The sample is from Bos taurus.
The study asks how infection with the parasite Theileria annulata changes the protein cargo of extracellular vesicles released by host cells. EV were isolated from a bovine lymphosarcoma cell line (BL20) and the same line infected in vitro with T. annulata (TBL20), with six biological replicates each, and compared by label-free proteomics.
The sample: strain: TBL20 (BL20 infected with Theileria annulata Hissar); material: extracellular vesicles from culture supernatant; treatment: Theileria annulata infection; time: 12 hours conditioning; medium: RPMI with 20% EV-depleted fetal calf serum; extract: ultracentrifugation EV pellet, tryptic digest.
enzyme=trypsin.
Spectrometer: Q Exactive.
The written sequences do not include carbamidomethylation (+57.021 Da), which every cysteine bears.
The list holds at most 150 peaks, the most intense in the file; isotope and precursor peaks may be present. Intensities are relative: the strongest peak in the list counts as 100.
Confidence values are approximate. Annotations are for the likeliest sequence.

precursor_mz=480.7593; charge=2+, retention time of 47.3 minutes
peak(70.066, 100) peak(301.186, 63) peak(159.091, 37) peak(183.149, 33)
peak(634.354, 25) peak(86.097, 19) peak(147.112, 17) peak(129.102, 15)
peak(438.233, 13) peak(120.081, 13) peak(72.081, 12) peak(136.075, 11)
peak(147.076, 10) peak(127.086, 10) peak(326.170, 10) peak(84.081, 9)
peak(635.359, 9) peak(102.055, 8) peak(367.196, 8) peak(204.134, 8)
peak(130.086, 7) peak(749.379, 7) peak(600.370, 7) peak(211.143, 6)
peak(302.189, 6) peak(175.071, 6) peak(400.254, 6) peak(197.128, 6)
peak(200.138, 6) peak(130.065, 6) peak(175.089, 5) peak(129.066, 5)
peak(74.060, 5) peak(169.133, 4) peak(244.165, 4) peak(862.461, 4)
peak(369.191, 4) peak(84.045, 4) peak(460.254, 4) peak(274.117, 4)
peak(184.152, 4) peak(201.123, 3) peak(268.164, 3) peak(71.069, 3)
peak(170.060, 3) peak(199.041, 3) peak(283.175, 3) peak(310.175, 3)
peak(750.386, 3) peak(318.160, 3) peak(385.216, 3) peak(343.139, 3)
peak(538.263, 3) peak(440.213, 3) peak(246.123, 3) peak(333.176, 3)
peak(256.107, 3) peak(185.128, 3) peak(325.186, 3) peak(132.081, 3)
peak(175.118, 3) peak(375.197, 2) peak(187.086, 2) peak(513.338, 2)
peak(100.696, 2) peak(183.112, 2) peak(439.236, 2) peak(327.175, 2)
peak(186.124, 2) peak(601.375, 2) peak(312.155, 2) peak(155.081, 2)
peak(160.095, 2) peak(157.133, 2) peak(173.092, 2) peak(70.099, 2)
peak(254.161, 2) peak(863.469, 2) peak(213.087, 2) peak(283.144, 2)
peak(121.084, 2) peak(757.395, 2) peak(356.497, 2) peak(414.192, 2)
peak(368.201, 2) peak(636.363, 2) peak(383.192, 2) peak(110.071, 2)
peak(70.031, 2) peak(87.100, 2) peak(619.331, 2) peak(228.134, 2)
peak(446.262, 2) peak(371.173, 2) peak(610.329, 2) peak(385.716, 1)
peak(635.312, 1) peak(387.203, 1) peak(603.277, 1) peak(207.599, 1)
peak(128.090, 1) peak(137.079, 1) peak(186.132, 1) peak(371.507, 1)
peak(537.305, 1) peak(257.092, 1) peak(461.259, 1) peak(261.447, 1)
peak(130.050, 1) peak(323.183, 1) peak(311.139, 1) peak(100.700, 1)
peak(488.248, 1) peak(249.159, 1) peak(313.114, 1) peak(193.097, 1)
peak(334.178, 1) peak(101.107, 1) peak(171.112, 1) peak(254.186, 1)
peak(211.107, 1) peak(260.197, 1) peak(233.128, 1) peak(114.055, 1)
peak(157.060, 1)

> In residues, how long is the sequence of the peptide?
It has 9 residues.

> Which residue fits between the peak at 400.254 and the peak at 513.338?
Gap of 113.084 observed, consistent with residue mass 113.084 for leucine or isoleucine (L/I).

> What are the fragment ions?
y1 +K 147.112, y2 +G 204.134, y3 +P 301.186, y4 +V 400.254, y5 +L 513.338, y6 +S 600.370, b2 +SS 175.071, y1-H2O 129.102, y1-NH3 130.086, y2-H2O 186.124, y3-H2O 283.175, y7-NH3 2+ 385.216, b2-H2O 157.060, b3-H2O 343.139, a2 147.076, internal-PG-CO 127.086, internal-PG 155.081, internal-VP-CO 169.133, internal-SL-H2O 183.112, internal-VP 197.128, internal-SL 201.123, internal-SW-CO 246.123, internal-SW-H2O 256.107, internal-SW 274.117, internal-WSL-H2O 369.191, internal-WSL 387.203, imm(P) 70.066, imm(V) 72.081, imm(K-NH3) 84.081, imm(L/I) 86.097, imm(K) 101.107, imm(W) 159.091, imm(P) isotope 71.069, imm(L/I) isotope 87.100, internal-PG-CO isotope 128.090, imm(W) isotope 160.095, y3 isotope 302.189, y7-NH3 2+ isotope 385.716, y6 isotope 601.375

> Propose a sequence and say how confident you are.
{"SSWSLVPGK": 0.99}